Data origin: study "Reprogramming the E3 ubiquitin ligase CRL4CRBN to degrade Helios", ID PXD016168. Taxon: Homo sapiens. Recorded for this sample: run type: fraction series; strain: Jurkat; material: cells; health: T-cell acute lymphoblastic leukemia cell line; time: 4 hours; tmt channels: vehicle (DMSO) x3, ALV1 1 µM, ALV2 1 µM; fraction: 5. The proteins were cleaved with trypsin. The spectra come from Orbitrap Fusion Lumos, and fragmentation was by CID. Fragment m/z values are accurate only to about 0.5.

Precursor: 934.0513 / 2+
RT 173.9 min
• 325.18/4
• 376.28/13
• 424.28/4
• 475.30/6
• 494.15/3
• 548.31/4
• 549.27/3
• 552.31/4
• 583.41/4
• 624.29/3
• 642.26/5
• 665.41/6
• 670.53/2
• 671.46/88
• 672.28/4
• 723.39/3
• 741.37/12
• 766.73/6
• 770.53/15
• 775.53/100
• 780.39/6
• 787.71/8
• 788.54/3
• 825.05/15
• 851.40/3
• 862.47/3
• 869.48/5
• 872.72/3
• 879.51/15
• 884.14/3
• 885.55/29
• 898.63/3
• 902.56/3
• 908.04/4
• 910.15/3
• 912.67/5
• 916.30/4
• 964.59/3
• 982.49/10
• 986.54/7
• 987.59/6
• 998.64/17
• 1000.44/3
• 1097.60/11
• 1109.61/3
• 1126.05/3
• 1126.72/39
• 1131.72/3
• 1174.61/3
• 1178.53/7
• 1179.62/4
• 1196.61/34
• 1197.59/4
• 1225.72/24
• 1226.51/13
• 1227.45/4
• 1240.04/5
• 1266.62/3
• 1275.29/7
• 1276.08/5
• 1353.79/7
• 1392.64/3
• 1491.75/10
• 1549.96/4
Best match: SMVPVQVQLDVPVVK(tmt) 0.99
Formula: C82[13C]4H148N19[15N]O23S
Calculated monoisotopic mass: 1866.0851 Da
Precursor mass error: +1.6 ppm
Explained intensity: 74%
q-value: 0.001
Protein: Regulator of chromosome condensation (RCC1, P18754)
Stretches of unproven order: S1-M2, P4-V5, P12-V13
Explained peaks: y1 at 376.28 | y2 at 475.30 | y4 at 671.46 | y5 at 770.53 | y6 at 885.55 | y7 at 998.64 | y8 at 1126.72 | y9 at 1225.72 | y10 at 1353.79 | y12 at 1549.96 | y12++ at 775.53 | y13++ at 825.05 | b6 at 642.26 | b7 at 741.37 | b8 at 869.48 | b9 at 982.49 | b10 at 1097.60 | b11 at 1196.61 | b13 at 1392.64 | b14 at 1491.75 | y8-NH3 at 1109.61 | b6-H2O at 624.29 | b7-H2O at 723.39 | b8-H2O at 851.40 | b9-H2O at 964.59 | b11-H2O at 1178.53 | y4 isotope at 672.28 | b11 isotope at 1197.59